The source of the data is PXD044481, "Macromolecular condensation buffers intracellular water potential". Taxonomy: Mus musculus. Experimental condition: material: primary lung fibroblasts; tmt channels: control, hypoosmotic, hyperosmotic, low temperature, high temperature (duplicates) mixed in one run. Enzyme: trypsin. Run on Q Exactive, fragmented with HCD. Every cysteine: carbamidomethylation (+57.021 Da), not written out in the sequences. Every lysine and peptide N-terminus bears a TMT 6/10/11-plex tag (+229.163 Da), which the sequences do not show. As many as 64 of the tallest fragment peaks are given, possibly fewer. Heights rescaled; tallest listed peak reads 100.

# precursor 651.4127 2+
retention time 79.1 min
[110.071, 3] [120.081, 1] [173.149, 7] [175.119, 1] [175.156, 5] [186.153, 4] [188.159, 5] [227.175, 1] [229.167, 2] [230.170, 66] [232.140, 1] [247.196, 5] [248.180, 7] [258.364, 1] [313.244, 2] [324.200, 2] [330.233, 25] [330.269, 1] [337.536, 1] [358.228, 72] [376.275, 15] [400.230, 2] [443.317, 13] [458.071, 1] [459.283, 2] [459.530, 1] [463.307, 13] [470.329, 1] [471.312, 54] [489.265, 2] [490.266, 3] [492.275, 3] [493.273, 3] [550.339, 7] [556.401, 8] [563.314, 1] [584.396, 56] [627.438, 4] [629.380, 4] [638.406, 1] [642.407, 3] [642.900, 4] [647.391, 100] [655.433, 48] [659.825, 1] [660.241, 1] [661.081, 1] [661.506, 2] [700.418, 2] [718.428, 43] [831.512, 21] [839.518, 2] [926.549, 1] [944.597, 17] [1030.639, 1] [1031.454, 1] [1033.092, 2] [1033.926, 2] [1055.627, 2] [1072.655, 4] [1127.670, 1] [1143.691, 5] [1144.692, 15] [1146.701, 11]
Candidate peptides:
- QLLAPSSK	firm
Chemical formula: C53[13C]8H106N12[15N]2O16; Calculated monoisotopic mass: 1300.8120 Da; Precursor error: -0.9 ppm; Share of listed intensity explained: 83%; Protein: Putative helicase MOV-10 (Mov10, P23249); Observed mass: 1300.811 Da
Labelled peaks:
227.175 int LL
230.170 intact tag
324.200 y4 2+
330.233 a1
358.228 b1
376.275 y1
443.317 a2
463.307 y2
471.312 b2
550.339 y3
556.401 a3
584.396 b3
627.438 a4
629.380 y4-H2O
638.406 b4-NH3
642.407 precursor-H2O 2+
642.900 precursor-NH3 2+
647.391 y4
655.433 b4
700.418 y5-H2O
718.428 y5
831.512 y6
839.518 b6
926.549 b7
944.597 y7